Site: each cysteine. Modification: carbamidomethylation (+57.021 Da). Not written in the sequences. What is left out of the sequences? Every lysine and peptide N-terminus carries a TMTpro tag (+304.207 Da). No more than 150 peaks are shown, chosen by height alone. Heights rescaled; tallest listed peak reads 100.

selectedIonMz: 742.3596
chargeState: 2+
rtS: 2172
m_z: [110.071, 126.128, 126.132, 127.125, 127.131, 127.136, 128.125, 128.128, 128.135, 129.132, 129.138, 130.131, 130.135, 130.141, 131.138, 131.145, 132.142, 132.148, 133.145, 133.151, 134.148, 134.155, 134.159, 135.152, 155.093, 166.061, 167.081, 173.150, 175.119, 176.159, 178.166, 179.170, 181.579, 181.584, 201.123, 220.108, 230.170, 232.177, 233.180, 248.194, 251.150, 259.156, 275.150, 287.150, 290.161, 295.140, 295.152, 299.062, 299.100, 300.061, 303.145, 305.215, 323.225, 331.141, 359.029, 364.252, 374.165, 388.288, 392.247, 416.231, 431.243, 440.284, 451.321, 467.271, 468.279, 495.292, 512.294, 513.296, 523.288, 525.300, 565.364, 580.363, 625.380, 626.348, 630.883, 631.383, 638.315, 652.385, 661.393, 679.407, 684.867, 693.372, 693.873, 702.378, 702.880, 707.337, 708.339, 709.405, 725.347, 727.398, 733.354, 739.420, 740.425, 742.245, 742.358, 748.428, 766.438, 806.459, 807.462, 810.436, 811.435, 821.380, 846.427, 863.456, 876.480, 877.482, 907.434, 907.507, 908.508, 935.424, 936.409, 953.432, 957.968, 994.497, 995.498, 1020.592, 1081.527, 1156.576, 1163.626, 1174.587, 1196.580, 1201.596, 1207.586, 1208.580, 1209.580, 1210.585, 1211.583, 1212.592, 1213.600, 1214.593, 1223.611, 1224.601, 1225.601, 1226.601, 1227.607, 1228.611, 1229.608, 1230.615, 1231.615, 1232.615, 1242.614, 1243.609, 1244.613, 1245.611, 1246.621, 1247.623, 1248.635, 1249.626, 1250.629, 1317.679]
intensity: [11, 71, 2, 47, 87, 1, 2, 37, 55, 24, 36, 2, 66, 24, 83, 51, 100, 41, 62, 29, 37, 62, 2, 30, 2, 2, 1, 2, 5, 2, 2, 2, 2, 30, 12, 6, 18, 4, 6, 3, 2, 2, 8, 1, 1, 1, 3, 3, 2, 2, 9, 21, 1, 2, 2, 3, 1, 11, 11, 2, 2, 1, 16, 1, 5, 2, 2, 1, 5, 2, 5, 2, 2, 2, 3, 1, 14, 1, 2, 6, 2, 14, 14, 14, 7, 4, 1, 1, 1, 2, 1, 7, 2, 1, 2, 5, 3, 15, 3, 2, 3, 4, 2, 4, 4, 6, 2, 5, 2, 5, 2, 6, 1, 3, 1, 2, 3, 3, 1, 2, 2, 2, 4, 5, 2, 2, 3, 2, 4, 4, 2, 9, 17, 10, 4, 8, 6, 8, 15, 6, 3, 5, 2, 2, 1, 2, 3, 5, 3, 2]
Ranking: {"SMDS(+79.97)NNK": 0.99}
Modified residues: phosphorylation on S4; Calculated mass: 1482.7035 Da; Share of listed intensity explained: 71%; Bonds covered: 6 of 6; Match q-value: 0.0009; Species: Plasmodium falciparum; Residues whose order the peaks leave open: none
Labelled peaks: y(1) 451.321 | y(2) 565.364 | y(3) 679.407 | b(1) 392.247 | b(2) 523.288 | b(3) 638.315 | y(3)-H2O 661.393 | y(4)-H3PO4 748.428 | y(5)-H3PO4 863.456 | y(6)-H3PO4 994.497 | b(4)-H3PO4 707.337 | b(5)-H3PO4 821.380 | b(6)-H3PO4 935.424 | a(1) 364.252 | a(2) 495.292 | p-H3PO4++ 693.372 | p-H2O++ 733.354 | p++ 742.358 | whole tag 305.215 | reporter ion 126.128 | reporter ion 126.132 | reporter ion 127.125 | reporter ion 127.131 | reporter ion 127.136 | reporter ion 128.125 | reporter ion 128.128 | reporter ion 128.135 | reporter ion 129.132 | reporter ion 129.138 | reporter ion 130.131 | reporter ion 130.135 | reporter ion 130.141 | reporter ion 131.138 | reporter ion 131.145 | reporter ion 132.142 | reporter ion 132.148 | reporter ion 133.145 | reporter ion 133.151 | reporter ion 134.148 | reporter ion 134.155 | reporter ion 134.159 | reporter ion 135.152 | p-H3PO4++ isotope 693.873 | b(4)-H3PO4 isotope 708.339 | y(6)-H3PO4 isotope 995.498

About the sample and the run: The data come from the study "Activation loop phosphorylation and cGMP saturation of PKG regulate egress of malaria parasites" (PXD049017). Species of origin: Plasmodium falciparum 3D7. The study examines how stimulation loop phosphorylation (T695) and cGMP binding regulate the Plasmodium falciparum cGMP-dependent protein kinase PKG during egress. Schizonts from a PKG-GFP control line and rapamycin-treated T695A and T695E mutant lines were synchronised with compound 2, released for 15 minutes, and profiled by TMTpro 18-plex phosphoproteomics. All conditions are mixed in each run. Saponin-lysed schizonts, urea extraction, LysC/trypsin digestion, TMTpro 18-plex labelling, SMOAC (TiO2 and Fe-NTA) phosphopeptide enrichment, high-pH reversed-phase fractionation; nanoLC on 50 cm EASY-Spray column, Orbitrap DDA with HCD MS2 and SPS MS3. Experimental condition: strain: 3D7; material: schizonts; treatment: compound 2 for 2 h then washout for 15 min; extract: phosphopeptides (SMOAC TiO2 and Fe-NTA), high pH reversed-phase fraction; tmt mix: PKG-GFP control, pkg T695A and pkg T695E lines (rapamycin treated), 3 biological x 2 technical replicates; fraction: 4. The digestion used trypsin. Mass spectrometer: Orbitrap Eclipse. Fragmentation method: HCD.